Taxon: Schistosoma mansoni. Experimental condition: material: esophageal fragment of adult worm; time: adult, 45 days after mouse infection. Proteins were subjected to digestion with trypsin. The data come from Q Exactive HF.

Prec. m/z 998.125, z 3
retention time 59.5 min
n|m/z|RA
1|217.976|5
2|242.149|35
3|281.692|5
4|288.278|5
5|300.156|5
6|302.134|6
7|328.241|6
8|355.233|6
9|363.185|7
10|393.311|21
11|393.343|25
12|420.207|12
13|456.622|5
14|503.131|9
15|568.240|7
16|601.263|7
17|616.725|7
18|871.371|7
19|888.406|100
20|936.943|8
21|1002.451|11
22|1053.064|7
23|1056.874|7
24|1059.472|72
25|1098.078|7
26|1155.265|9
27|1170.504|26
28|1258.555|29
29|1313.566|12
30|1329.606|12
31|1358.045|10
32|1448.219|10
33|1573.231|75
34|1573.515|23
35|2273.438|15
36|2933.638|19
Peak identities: b3 242.149, int. DLA 300.156, int. SVD 302.134, b4 355.233, y3 363.185, y4 420.207, y8-NH3 871.371, y8 888.406, y18++ 936.943, y9 1002.451, y10 1059.472, y11-NH3 1170.504, y12 1258.555, y13 1329.606
Proposed sequence: VAAISETEDGFESVDLAAQGNPNQEGTDK
Confidence: 0.90
Also possible: none
Modifications: none | Formula: C124H194N34O52 | Backbone bonds with an ion: 10 of 28 | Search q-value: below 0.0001 | Protein's organism: Schistosoma mansoni | Precursor neutral mass: 2991.353 Da | Residues the ladder does not order: V1-A3, S5-F11, E12-L16, A18-Q19, P22-E25, T27-K29